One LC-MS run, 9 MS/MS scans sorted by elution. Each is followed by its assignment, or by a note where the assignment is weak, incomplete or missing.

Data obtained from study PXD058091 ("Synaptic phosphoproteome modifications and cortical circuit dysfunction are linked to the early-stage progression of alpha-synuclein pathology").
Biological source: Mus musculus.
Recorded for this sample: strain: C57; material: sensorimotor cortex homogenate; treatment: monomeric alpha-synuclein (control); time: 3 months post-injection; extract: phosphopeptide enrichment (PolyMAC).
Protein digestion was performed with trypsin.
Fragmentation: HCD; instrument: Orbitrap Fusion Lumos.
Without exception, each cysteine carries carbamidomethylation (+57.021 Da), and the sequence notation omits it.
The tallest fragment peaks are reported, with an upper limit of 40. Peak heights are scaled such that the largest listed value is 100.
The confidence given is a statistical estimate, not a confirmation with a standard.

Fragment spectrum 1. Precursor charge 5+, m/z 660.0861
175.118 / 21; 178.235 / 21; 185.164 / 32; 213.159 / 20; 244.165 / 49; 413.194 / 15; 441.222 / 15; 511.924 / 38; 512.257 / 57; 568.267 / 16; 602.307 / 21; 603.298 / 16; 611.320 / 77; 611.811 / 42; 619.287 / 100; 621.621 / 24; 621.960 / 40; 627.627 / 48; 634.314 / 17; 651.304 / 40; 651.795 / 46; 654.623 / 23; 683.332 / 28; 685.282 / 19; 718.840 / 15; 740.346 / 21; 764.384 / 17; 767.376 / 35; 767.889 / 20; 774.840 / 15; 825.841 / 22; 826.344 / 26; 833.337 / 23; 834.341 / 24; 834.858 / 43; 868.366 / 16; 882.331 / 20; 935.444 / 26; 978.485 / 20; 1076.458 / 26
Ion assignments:
- y1, 175.118
- y10³⁺, 413.194
- y3, 441.222
- y13³⁺, 511.924
- y13³⁺ M+1, 512.257
- y10²⁺, 619.287
- y11²⁺, 683.332
- y12²⁺, 718.840
- y13²⁺, 767.376
- b16-H3PO4²⁺, 833.337
- b16²⁺, 882.331
Suggested sequence: GGSSEELHDS(+79.97)PRDNSDPAKPGNERQDHER (less likely) or GGSS(+79.97)EELHDSPRDNSDPAKPGNERQDHER (less likely) or GGS(+79.97)SEELHDSPRDNSDPAKPGNERQDHER (less likely)

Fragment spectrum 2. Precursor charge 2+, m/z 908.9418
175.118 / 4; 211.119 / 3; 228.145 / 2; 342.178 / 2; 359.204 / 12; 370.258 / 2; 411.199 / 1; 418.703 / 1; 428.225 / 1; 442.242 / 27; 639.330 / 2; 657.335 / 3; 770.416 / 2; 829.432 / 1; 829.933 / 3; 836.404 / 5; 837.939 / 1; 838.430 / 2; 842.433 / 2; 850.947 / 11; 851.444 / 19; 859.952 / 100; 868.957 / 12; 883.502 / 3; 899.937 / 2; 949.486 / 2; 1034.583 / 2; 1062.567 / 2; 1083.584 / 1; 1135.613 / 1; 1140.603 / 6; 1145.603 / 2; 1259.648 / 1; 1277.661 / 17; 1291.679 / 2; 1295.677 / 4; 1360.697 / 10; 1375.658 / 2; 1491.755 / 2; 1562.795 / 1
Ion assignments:
- y1, 175.118
- b2-NH3, 211.119
- b2, 228.145
- y3-NH3, 342.178
- y3, 359.204
- b8²⁺, 418.703
- y4-H3PO4, 428.225
- b4, 442.242
- y12-H3PO4²⁺, 639.330
- y6-H3PO4, 657.335
- y7-H3PO4, 770.416
- b8, 836.404
- prec-H3PO4²⁺, 859.952
- y8-H3PO4, 883.502
- prec-H2O²⁺, 899.937
- b9, 949.486
- b10, 1062.567
- y10-H3PO4, 1083.584
- y11-H3PO4, 1140.603
- b11-H2O, 1145.603
- y12-H3PO4, 1277.661
- b12, 1291.679
- b13-H3PO4, 1360.697
- y12, 1375.658
- y14-H3PO4, 1491.755
Suggested sequence: ARVDHGAEIITQS(+79.97)PSR (almost certain)

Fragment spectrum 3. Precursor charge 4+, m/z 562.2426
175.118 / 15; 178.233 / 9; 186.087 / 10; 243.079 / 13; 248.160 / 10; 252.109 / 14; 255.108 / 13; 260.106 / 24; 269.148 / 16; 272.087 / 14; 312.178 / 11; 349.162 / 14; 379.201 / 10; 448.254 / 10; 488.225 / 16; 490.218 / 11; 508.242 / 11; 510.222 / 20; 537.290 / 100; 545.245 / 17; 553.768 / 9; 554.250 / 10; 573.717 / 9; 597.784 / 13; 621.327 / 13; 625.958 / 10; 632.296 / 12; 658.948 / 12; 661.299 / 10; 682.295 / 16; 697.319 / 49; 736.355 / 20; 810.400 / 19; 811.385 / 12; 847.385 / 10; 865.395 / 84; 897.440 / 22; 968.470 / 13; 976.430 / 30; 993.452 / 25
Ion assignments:
- y1, 175.118
- b3, 186.087
- b4-H2O, 255.108
- y4²⁺, 269.148
- y2, 312.178
- y5²⁺, 349.162
- y4, 537.290
- y10²⁺, 597.784
- y11-H3PO4²⁺, 632.296
- y5, 697.319
- y6, 810.400
- y7, 897.440
- y8, 968.470
Suggested sequence: AGGSPASYHGS(+79.97)PEASLCPQHR (more likely than not) or AGGS(+79.97)PASYHGSPEASLCPQHR (less likely)
Looks chimeric with: MQEDIEMTK, charge 2, m/z 562.75; its peaks: y2 248.160, b2 260.106, y3 379.201, y4 508.242, y5 621.327, y6 736.355, y7 865.395, y8 993.452

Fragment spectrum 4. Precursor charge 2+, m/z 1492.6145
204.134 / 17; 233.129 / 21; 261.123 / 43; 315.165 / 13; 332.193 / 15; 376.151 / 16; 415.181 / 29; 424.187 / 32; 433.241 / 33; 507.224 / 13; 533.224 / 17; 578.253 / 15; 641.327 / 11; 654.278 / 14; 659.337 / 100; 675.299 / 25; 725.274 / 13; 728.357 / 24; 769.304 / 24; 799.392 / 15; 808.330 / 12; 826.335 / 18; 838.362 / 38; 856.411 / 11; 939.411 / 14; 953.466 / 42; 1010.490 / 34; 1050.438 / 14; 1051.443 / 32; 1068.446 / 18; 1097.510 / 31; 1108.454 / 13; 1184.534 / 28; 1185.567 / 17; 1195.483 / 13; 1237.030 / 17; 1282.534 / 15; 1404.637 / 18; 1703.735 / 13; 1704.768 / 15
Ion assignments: -
Suggested sequence: unknown

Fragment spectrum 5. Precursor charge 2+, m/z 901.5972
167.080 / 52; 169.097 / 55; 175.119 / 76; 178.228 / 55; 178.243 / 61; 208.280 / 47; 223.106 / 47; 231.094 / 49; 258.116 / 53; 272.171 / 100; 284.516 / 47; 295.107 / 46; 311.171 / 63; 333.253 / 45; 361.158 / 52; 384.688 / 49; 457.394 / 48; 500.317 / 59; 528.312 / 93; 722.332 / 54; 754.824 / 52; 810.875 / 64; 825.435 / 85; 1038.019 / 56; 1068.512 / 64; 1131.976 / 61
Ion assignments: -
Suggested sequence: not identified

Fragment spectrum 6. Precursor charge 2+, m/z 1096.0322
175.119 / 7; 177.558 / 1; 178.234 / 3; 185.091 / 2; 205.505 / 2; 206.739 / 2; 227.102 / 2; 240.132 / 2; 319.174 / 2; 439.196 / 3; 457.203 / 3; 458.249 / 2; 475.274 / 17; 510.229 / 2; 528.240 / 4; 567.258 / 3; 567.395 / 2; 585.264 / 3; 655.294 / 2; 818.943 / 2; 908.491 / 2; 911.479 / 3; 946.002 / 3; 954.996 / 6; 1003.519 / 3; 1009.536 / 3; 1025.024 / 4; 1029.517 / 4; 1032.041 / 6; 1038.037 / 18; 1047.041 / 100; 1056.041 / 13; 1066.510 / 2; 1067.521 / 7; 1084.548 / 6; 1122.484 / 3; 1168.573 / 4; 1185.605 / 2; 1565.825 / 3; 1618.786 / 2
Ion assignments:
- y1, 175.119
- b2, 185.091
- b6-H2O, 439.196
- b6, 457.203
- y4-NH3, 458.249
- y4, 475.274
- b7-H2O, 510.229
- b7, 528.240
- b8-H2O, 567.258
- b8, 585.264
- y16-H3PO4²⁺, 818.943
- b11, 908.491
- y19-H3PO4²⁺, 911.479
- y20-H3PO4²⁺, 954.996
- y21-H3PO4²⁺, 1003.519
- b12, 1009.536
- prec-H3PO4²⁺, 1047.041
- y10-H3PO4, 1084.548
- y11-H3PO4, 1185.605
- y15-H3PO4, 1565.825
- b18-H3PO4, 1618.786
Suggested sequence: SPSGGAAGPLLTPSQS(+79.97)LDGSRR (about even) or SPSGGAAGPLLTPS(+79.97)QSLDGSRR (about even)

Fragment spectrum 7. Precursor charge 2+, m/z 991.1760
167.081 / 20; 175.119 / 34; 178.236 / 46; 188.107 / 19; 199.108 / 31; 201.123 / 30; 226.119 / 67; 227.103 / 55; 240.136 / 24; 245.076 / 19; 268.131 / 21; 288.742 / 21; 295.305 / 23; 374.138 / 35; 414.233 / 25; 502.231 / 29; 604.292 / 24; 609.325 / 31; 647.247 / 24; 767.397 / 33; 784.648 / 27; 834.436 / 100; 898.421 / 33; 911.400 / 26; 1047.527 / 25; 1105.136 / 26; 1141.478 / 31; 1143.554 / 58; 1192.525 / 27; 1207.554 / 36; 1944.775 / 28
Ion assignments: -
Suggested sequence: no confident match

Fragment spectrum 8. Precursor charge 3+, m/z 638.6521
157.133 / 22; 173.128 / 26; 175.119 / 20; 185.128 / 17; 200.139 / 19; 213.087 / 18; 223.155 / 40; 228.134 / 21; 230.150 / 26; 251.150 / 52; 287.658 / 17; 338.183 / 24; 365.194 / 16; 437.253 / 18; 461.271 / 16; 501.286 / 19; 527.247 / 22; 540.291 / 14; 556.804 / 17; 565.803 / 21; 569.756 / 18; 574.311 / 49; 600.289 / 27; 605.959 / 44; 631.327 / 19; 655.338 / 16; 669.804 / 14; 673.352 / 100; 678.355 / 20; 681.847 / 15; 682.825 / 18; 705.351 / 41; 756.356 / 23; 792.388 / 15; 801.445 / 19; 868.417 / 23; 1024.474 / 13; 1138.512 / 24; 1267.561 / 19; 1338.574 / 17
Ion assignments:
- y1, 175.119
- a2, 200.139
- b2, 228.134
- b3, 365.194
- y5-H2O, 705.351
Suggested sequence: LNHSPPQSSSRYRDNR (about even)

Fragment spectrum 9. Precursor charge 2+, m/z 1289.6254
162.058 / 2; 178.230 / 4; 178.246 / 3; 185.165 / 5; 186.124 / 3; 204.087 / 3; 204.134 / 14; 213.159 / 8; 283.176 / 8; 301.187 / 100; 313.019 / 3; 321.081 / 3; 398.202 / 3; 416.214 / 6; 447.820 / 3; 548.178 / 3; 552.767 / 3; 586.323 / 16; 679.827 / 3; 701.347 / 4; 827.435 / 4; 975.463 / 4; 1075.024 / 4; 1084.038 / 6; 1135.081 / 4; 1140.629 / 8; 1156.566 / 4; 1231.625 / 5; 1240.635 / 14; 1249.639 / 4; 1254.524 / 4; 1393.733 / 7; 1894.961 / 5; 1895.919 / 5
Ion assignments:
- a2, 185.165
- y2-H2O, 186.124
- y2, 204.134
- b2, 213.159
- y3-H2O, 283.176
- y3, 301.187
- y4-H2O, 398.202
- y4, 416.214
- y6, 586.323
- y7, 701.347
- y20-H3PO4²⁺, 1084.038
- b10, 1140.629
- y11-H3PO4, 1156.566
- prec-H3PO4²⁺, 1240.635
- y11, 1254.524
- b13-H3PO4, 1393.733
- b17-H3PO4, 1894.961
Suggested sequence: VLTPTQVMNRPSS(+79.97)ISWDGLDPGK (about even) or VLTPTQVMNRPSSIS(+79.97)WDGLDPGK (less likely) or VLTPTQVMNRPS(+79.97)SISWDGLDPGK (less likely)